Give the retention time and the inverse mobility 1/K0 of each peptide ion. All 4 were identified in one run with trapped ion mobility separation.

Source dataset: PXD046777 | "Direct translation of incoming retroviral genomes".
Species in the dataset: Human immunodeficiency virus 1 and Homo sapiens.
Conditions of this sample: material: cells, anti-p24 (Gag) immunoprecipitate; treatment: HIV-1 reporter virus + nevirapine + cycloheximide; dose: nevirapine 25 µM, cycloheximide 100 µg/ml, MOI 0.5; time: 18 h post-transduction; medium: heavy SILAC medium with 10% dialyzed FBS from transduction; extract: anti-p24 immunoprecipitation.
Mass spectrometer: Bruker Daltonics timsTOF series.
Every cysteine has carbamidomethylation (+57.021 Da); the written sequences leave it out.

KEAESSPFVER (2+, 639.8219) RT 7.3 min; 1/K0 = 0.921
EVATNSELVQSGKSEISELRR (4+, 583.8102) RT 17.8 min; 1/K0 = 0.880
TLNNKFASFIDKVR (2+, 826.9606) RT 21.6 min; 1/K0 = 1.090
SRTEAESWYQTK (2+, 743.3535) RT 8.9 min; 1/K0 = 1.000